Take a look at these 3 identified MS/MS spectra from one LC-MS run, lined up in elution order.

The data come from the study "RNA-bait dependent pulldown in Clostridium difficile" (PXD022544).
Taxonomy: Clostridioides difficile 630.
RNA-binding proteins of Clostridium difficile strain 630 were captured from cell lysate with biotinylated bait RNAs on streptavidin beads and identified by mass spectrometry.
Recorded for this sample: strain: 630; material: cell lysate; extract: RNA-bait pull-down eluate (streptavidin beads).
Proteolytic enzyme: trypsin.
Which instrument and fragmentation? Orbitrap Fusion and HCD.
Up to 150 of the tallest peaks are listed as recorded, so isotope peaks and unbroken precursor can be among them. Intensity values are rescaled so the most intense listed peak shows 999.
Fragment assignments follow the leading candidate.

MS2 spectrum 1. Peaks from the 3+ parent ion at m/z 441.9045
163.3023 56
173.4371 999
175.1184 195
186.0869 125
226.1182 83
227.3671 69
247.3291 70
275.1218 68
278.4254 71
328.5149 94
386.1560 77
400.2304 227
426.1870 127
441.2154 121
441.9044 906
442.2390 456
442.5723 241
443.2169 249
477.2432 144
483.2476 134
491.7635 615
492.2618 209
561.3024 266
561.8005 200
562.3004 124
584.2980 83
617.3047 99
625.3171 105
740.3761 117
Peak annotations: 175.1184 y1; 400.2304 y3; 491.7635 y9++; 186.0869 b2; 740.3761 y7-NH3; 483.2476 y9-NH3++; 561.3024 y10-NH3++; 625.3171 y11-NH3++; 441.9044 prec+++; 226.1182 PQ internal; 442.2390 prec+++ isotope; 442.5723 prec+++ 2nd isotope; 492.2618 y9++ isotope; 561.8005 y10-NH3++ isotope; 562.3004 y10-NH3++ 2nd isotope
Candidate: GQRPQGGSRPQR, 90%
Error: +0.1 ppm | Backbone bonds with an ion: 4 of 11 | Taxon: Clostridioides difficile | Order not fixed by the main ion series: G1-Q2, P4-R9, P10-Q11

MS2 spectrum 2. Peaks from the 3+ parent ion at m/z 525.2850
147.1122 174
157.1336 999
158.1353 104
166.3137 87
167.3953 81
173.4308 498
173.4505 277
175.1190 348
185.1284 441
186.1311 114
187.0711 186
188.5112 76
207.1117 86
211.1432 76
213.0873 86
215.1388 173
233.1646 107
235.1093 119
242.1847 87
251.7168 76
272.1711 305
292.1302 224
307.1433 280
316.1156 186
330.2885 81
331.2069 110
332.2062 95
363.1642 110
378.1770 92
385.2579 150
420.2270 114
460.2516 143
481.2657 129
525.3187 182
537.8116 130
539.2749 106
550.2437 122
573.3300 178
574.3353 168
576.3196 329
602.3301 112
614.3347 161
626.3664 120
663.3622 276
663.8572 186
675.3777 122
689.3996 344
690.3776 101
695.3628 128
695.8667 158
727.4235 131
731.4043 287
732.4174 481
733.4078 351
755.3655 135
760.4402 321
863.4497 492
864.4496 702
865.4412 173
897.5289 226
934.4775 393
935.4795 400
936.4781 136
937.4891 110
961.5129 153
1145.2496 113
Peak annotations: 175.1190 y1; 550.2437 y4; 481.2657 y8++; 537.8116 y9++; 602.3301 y10++; 695.3628 y12++; 185.1284 b2; 614.3347 y5-CH4SO; 727.4235 y6-CH4SO; 897.5289 y8-CH4SO; 663.3622 y12-CH4SO++; 157.1336 a2; 316.1156 GEE internal; 158.1353 a2 isotope; 186.1311 b2 isotope; 695.8667 y12++ isotope
Candidate: AIGEELGLLKNNM(ox)R, 90%
Error: +2.4 ppm | Backbone bonds with an ion: 6 of 13 | Taxon: Clostridioides difficile | Order not fixed by the main ion series: A1-I2, G3-E4, G7-K10, N11-M13

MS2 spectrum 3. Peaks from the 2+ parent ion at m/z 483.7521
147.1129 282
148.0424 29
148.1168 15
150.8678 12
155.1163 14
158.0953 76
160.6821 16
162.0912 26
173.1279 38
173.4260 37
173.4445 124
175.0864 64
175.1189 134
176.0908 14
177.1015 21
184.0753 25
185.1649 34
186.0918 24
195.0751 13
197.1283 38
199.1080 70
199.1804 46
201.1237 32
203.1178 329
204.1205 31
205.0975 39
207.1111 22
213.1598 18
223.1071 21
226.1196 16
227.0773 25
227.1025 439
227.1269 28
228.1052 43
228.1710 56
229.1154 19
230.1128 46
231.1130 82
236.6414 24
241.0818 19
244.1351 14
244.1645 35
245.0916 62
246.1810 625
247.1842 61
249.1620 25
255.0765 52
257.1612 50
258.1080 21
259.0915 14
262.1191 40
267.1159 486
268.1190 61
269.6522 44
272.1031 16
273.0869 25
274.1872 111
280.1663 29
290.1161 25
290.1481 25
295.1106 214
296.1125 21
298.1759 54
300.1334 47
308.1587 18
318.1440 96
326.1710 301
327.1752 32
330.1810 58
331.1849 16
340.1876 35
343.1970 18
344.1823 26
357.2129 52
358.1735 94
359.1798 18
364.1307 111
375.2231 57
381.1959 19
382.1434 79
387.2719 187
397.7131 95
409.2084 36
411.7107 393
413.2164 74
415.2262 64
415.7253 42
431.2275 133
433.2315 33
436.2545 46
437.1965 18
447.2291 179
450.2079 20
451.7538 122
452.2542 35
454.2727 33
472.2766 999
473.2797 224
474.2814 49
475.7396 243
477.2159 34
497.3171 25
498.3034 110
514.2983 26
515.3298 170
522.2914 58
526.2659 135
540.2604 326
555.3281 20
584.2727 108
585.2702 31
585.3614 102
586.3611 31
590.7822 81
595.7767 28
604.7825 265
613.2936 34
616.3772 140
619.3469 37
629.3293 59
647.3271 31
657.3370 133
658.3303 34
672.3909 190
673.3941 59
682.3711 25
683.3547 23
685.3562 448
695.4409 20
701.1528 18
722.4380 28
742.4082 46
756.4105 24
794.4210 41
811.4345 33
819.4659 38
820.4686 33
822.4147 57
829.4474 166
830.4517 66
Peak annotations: 147.1129 y1; 246.1810 y2; 375.2231 y3; 472.2766 y4; 236.6414 y4++; 585.3614 y5; 672.3909 y6; 819.4659 y7; 295.1106 b2; 382.1434 b3; 228.1710 y2-H2O; 357.2129 y3-H2O; 231.1130 b2-CH4SO; 318.1440 b3-CH4SO; 364.1307 b3-H2O; 431.2275 b4-CH4SO; 477.2159 b4-H2O; 267.1159 a2; 451.7538 prec-CH4SO++; 280.1663 SIP-H2O internal; 298.1759 SIP internal; 308.1587 PEV-H2O internal; 326.1710 PEV internal; 340.1876 IPE internal; 148.1168 y1 isotope; 247.1842 y2 isotope; 268.1190 a2 isotope; 296.1125 b2 isotope; 327.1752 PEV internal isotope; 452.2542 prec-CH4SO++ isotope; 473.2797 y4 isotope; 474.2814 y4 2nd isotope; 586.3611 y5 isotope; 673.3941 y6 isotope; 820.4686 y7 isotope
Candidate: M(ox)FSIPEVK, 99%
Error: +0.5 ppm | Backbone bonds with an ion: 7 of 7 | Taxon: Clostridioides difficile | Order not fixed by the main ion series: none